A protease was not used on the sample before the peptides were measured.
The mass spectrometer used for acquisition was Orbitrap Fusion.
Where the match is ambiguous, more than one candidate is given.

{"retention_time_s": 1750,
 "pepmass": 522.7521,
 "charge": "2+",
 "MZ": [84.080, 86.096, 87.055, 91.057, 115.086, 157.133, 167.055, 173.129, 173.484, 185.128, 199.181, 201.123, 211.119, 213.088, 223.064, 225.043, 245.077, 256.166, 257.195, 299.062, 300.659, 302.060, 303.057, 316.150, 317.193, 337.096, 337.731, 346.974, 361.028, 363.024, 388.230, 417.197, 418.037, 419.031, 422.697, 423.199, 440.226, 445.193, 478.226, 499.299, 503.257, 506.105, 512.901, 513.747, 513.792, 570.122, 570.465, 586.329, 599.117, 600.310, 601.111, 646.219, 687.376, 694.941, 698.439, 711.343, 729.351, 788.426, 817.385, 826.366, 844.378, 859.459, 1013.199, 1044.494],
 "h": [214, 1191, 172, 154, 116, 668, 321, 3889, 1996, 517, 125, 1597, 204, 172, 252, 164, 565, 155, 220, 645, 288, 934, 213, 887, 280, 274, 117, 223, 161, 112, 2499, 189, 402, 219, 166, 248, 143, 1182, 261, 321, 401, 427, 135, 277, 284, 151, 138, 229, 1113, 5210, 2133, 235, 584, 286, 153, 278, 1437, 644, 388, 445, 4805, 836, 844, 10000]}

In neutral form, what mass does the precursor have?
Taking the proton mass 1.00728 off the m/z and then multiplying by 2 gives 1043.490 Da.

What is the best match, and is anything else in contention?
SLDEPDARAA - near certain

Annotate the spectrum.
ion	m/z
immonium L/I	86.096
a2	173.129
b2	201.123
int(PD)	213.088
int(DE)	245.077
y6++	300.659
b3	316.150
y3	317.193
y4	388.230
a4	417.197
y8++	422.697
int(PDAR)	440.226
b4	445.193
b9++	478.226
y5	503.257
precursor-H2O++	513.747
y6	600.310
y7-H2O	711.343
y7	729.351
y8-H2O	826.366
y8	844.378
precursor	1044.494

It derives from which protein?
AP-2 complex subunit beta (AP2B1, P63010), residues 438 to 447.

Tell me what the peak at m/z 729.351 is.
The ion y7 gives the peak at m/z 729.351; it corresponds to the last 7 residues (EPDARAA), charge 1+.